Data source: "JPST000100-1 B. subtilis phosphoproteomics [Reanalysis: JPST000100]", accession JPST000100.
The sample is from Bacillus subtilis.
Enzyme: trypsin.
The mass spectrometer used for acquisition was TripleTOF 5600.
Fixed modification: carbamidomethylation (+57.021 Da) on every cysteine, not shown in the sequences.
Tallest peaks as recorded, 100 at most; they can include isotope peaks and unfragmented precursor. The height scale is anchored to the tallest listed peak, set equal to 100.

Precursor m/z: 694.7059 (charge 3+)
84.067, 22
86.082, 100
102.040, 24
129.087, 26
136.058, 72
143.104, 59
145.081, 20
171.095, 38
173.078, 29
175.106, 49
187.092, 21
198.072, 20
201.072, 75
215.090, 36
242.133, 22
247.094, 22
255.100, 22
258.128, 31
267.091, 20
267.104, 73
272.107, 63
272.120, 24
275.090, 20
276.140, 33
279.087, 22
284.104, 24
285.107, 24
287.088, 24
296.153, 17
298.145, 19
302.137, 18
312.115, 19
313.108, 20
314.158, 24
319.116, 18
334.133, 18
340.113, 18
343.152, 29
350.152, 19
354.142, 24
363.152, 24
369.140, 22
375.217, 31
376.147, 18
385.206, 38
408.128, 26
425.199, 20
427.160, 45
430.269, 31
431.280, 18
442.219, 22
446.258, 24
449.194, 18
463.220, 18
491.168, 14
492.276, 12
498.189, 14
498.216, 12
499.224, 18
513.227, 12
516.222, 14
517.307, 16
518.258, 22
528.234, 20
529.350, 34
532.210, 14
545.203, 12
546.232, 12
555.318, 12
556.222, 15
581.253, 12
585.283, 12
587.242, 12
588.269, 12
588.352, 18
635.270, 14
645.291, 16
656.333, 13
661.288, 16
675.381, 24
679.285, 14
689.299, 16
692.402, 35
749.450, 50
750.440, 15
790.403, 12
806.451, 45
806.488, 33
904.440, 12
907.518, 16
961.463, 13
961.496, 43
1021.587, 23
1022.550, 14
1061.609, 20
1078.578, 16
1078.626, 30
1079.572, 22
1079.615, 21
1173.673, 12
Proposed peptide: ATEYDVVILGGGTGGYVAAIR
Confidence: probable, 90%
Not ruled out: n/a
Modified residues: none | Calculated mass: 2081.0793 Da | Error: +7.9 ppm | Intensity explained: 11% | Neutral mass: 2081.096 Da | Order not fixed by the main ion series: A1-E3, Y4-V6, V7-L9, G10-T13, A18-R21
Ion assignments: [(430.269, "y(4)"), (529.350, "y(5)"), (692.402, "y(6)"), (375.217, "y(7) 2+"), (806.451, "y(8)"), (1078.578, "y(12)"), (302.137, "b(3)"), (679.285, "b(6)"), (675.381, "y(6)-NH3"), (661.288, "b(6)-H2O")]